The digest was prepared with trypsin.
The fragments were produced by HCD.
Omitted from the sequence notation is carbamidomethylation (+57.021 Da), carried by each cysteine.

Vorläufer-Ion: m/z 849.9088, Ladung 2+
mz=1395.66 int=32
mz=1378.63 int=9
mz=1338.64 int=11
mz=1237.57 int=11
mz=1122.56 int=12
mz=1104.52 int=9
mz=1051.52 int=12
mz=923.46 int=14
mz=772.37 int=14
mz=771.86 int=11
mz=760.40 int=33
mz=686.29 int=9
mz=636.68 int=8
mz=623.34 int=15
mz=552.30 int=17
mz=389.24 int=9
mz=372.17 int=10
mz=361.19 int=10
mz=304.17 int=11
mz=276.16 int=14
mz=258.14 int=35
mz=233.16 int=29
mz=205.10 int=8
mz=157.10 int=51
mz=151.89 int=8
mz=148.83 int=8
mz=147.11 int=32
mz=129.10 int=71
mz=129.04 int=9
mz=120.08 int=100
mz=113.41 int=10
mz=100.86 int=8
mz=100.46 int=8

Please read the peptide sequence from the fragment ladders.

Precursor at m/z 849.9088 and 2+, hence neutral mass 1697.803 Da.

Start at 19.018 (water plus a proton) and follow the y series from the C-terminus:
y1 147.11: +128.09 = K
y2 276.16: +129.05 = E
y3 389.24: +113.08 = L/I
y4 552.30: +163.06 = Y
y5 623.34: +71.04 = A
y6 760.40: +137.06 = H
y7 923.46: +163.06 = Y
y8 1051.52: +128.06 = Q
y9 1122.56: +71.04 = A
y11 1338.64: +216.08 = tentatively D + T, or E + S, order unknown
y12 1395.66: +57.02 = G
Final y -> MH+: 303.15 = tentatively F + R, or M(+15.99) + R, order unknown

The b-ion series, read from the N-terminus, with a start of 1.007 (one proton):
b(n) 157.10: +156.09 = tentatively R, or G + V, order unknown
b(n) 304.17: +147.07 = F
b(n) 361.19: +57.02 = G

So far the sequence reads (156.09 Da)FG(216.08 Da)AQYHAYLEK, with masses in place of the unread parts. Mass does not tell L from I, so L stands for either.

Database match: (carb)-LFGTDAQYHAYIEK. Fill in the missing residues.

Gap 156.09 -> (carb)-L (156.090)
Gap 216.08 -> TD (216.075)
Calculated mass 1697.805 Da; observed 1697.803 Da.

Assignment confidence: 90%
Fragment matches:
ion	m/z
y1	147.11
y2	276.16
y3	389.24
y4	552.30
y5	623.34
y6	760.40
y7	923.46
y8	1051.52
y9	1122.56
y11	1338.64
y12	1395.66
y13^2+	771.86
b1	157.10
b2	304.17
b3	361.19
y2-H2O	258.14
y12-NH3	1378.63
a1	129.10
FG internal	205.10
YHA internal	372.17
immonium F	120.08
y13^2+ iso1	772.37